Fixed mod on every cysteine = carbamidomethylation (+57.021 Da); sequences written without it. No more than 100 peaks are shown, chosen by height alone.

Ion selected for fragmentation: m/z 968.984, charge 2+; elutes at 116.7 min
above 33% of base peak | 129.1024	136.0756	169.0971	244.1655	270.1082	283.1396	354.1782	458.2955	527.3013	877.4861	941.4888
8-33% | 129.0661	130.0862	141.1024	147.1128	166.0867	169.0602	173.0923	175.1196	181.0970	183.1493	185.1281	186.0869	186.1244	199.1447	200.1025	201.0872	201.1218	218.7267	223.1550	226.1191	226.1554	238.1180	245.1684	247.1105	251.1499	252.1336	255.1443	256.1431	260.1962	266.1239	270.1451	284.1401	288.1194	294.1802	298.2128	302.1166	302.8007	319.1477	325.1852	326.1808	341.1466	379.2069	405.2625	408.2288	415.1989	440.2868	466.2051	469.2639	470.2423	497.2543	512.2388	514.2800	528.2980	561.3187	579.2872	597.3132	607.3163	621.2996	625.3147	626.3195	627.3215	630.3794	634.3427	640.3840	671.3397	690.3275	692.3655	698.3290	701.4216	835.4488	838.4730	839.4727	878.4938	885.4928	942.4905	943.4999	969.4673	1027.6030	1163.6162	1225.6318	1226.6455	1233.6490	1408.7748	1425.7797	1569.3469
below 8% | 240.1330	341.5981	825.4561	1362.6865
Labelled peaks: y2 244.17; internal PAN 283.14; y8 941.49; y4 527.30; b3-H2O 270.11; y1-H2O 129.10; internal APAN 354.18; y1 147.11; b3 288.12; b2 201.09; internal PAN isotope 284.14; y8 isotope 942.49; y1-NH3 130.09; internal AGG 186.09; a2 173.09; internal LPGM[Oxidation] 415.20; y2-H2O 226.16; internal PGM[Oxidation] 302.12; internal PGM[Oxidation]LPW 698.33; y12 1225.63; internal GGLP 325.19; y5 640.38; y8 2nd isotope 943.50; b4-H2O 341.15; y2 isotope 245.17; y12 isotope 1226.65; internal APA 240.13
Sequences that fit:
* AESAPANAGGGLPGM[Oxidation]LPWPK	90%
Modified residues: oxidation on M15 | Elemental formula: C86H133N23O26S | Calculated monoisotopic mass: 1935.9513 Da | Explained intensity: 41% | Bond coverage: 8 of 19 | Stretches of unproven order: A1-E2, A4-A8, G9-L12, P13-M15, P17-W18
Likely interfering peptide: VM[Oxidation]IHQPLGGYQGQATDIQIHAQEILK (3+), giving b2 247.11; y2 260.20; b4 497.25; b5 625.31; y5 630.38; y6 701.42; b7 835.45; y7 838.47; y12 1408.77

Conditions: Species in the dataset: Candida albicans and Proteus mirabilis HI4320. Sample details: strain: HI4320; medium: KBM cell culture medium; treatment: none (unconditioned medium); time: 5 h. Protease for the digest: trypsin. The experiment used Q Exactive HF as its mass spectrometer.